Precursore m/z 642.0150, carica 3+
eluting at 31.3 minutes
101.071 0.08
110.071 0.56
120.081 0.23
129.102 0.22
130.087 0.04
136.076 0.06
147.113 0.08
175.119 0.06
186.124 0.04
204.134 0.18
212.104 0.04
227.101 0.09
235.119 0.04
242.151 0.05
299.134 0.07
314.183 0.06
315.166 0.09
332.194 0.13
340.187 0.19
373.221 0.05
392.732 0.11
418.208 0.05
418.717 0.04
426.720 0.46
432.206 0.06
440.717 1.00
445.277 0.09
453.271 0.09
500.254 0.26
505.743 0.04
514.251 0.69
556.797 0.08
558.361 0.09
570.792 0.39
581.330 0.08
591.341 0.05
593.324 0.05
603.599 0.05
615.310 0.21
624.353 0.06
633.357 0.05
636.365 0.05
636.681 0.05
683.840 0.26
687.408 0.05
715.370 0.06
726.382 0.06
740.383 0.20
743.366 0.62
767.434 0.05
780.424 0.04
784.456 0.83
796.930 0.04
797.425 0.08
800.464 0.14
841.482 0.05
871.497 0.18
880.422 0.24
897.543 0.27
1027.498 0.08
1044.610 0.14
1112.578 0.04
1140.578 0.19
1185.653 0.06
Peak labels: 147.113 y1, 204.134 y2, 332.194 y3, 445.277 y4, 558.361 y5, 687.408 y6, 784.456 y7, 392.732 y7²⁺, 897.543 y8, 1044.610 y9, 591.341 y10²⁺, 615.310 b5, 743.366 b6, 880.422 b7, 440.717 b7²⁺, 1027.498 b8, 514.251 b8²⁺, 1140.578 b9, 570.792 b9²⁺, 683.840 b11²⁺, 740.383 b12²⁺, 796.930 b13²⁺, 129.102 y1-H2O, 130.087 y1-NH3, 186.124 y2-H2O, 314.183 y3-H2O, 315.166 y3-NH3, 767.434 y7-NH3, 432.206 b7-NH3²⁺, 505.743 b8-NH3²⁺, 715.370 a6, 1112.578 a9, 227.101 internal PE, 242.151 internal LQ, 340.187 internal LPE, 453.271 internal LPEL, 581.330 internal PELLQ, 101.071 Q immonium, 110.071 H immonium, 120.081 F immonium
Matches: {"SRELEQHFLPELLQGK": 0.99}
Mods: none
Elemental formula: C86H138N24O26
Monoisotopic mass: 1923.0214 Da
Explained intensity: 79%
Bond coverage: 11 of 15
From protein: SecDF P1 head subdomain domain-containing protein (Amuc_2142, B2UPS2)
Protein positions: 310-325
Protein's organism: Akkermansia muciniphila
Measured neutral mass: 1923.023 Da
Stretches of unproven order: S1-E5

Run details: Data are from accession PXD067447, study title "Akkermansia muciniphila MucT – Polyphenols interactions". The biological source of the sample is Akkermansia muciniphila ATCC BAA-835. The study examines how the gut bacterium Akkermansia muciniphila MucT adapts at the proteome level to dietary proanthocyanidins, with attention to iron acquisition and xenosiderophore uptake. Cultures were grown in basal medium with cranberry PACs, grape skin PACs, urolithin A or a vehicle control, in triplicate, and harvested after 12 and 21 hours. Enzyme used for proteolysis: trypsin. Fragmentation was carried out by HCD, with Orbitrap Exploris 480 as the instrument.